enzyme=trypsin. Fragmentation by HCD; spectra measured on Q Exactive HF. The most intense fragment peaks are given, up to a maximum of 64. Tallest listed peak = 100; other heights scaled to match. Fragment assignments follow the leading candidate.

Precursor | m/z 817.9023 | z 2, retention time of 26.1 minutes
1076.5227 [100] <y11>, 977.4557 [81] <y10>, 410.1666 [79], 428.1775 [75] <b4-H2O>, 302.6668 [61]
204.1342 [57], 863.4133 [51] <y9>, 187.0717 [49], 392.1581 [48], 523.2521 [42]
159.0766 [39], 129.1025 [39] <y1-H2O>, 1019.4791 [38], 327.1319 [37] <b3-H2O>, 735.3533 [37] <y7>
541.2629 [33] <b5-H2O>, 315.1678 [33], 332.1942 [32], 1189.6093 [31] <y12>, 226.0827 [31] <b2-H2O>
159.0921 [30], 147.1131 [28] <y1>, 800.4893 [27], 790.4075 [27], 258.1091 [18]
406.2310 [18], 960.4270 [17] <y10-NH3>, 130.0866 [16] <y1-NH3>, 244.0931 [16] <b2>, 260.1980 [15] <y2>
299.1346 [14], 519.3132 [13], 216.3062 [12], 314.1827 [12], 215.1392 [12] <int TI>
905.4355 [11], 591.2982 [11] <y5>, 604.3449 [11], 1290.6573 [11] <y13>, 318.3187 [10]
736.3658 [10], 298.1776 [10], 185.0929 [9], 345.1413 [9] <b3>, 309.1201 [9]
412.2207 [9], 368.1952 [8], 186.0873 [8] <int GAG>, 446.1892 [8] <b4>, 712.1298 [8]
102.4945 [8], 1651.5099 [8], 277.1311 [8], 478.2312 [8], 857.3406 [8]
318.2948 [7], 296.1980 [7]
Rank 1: ENTTIVNGAGSSEDIK, confident
Molecular formula: C66H111N19O29 | Theoretical neutral mass: 1633.7795 Da | Precursor error: +6.4 ppm | Order not fixed by the main ion series: E1-N2, G8-A9, G10-S11, S12-D14